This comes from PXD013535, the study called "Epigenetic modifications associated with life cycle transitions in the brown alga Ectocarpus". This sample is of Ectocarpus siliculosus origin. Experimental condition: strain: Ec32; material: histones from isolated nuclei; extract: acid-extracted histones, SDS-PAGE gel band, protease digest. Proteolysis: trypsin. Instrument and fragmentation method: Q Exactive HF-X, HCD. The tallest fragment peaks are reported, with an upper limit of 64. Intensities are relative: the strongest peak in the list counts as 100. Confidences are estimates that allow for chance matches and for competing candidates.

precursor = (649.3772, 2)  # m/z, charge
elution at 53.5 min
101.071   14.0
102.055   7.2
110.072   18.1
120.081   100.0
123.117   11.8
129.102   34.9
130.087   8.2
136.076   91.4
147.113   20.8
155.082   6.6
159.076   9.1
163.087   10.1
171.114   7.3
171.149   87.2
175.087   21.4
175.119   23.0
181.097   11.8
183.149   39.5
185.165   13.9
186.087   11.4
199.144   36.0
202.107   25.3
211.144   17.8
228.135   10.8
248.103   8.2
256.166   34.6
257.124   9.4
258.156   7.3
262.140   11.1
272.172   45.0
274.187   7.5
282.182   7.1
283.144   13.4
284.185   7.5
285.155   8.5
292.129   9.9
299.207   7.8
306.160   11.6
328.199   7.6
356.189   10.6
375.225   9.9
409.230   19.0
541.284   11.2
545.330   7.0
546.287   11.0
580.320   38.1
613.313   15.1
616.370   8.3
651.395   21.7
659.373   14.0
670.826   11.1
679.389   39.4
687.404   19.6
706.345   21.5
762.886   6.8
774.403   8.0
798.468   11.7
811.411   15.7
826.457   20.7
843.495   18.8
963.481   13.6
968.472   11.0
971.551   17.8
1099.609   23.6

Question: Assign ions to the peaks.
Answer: 147.11 [y1 +K]; 262.14 [y2 +D]; 375.23 [y3 +I]; 545.33 [y5 +AV]; 616.37 [y6 +A]; 687.40 [y7 +A]; 843.50 [y9 +GV]; 971.55 [y11 +GA]; 1099.61 [y13 +GA]; 199.14 [b2 +VV]; 256.17 [b3 +G]; 129.10 [y1-H2O]; 130.09 [y1-NH3]; 171.15 [a2]; 186.09 [int. GAG]; 228.14 [int. VGA]; 257.12 [int. GAGA]; 285.16 [int. VGAG]

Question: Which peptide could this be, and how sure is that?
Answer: VVGAGAGVAAAVIDK
ID confidence: almost certain

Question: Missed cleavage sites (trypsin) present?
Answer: None were missed.

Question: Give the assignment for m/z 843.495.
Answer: That's y9 at m/z 843.495, in other words the last 9 residues (GVAAAVIDK), charge 1+.

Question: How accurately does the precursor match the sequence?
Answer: The computed m/z is 649.3774; the error is therefore -0.2 ppm.